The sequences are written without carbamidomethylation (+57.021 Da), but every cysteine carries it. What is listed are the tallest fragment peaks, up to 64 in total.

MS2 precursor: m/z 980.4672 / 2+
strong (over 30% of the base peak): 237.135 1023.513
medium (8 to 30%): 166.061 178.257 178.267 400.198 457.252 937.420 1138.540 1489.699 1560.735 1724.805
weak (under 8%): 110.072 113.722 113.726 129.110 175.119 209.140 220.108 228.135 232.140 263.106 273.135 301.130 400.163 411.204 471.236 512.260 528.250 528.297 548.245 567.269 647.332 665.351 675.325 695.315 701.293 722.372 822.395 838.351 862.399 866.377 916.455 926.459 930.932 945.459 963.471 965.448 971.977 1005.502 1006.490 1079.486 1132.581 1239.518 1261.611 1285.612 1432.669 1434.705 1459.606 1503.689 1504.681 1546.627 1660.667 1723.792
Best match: VHYAGFFDPGFGHAPAGGR [0.99]
Mods: none
Share of listed intensity explained: 70%
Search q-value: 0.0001
Protein match: 2`-deoxycytidine 5`-triphosphate deaminase protein (dcd, Q2KCU3)
Residues: 285-303
Observed mass: 1958.920 Da
Order not shown by the fragments: G5-F6, G10-F11, H13-A14, P15-G17
Peak assignments:
| m/z | ion |
|---|---|
| 110.072 | immonium H |
| 175.119 | y1 |
| 209.140 | a2 |
| 232.140 | y2 |
| 237.135 | b2 |
| 273.135 | internal HY-CO |
| 301.130 | internal HY |
| 400.198 | b3 |
| 457.252 | y5 |
| 471.236 | b4 |
| 512.260 | y11^2 |
| 567.269 | internal PGFGHA |
| 647.332 | a6 |
| 665.351 | y7 |
| 675.325 | b6 |
| 722.372 | y8 |
| 822.395 | b7 |
| 862.399 | y17^2 |
| 926.459 | y10 |
| 930.932 | y18^2 |
| 937.420 | b8 |
| 1006.490 | y11-NH3 |
| 1023.513 | y11 |
| 1138.540 | y12 |
| 1285.612 | y13 |
| 1489.699 | y15 |
| 1503.689 | b14 |
| 1504.681 | b14 M+1 |
| 1560.735 | y16 |
| 1723.792 | y17 |
| 1724.805 | y17 M+1 |

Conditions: The material is from Rhizobium etli CFN 42. Sample details: strain: CFN42; material: free-living cells; setting: free-living culture; time: 6 h growth; medium: minimal medium with ammonium chloride and succinate. The peptides come from proteins digested with trypsin. Mass spectrometer LTQ, fragmentation HCD.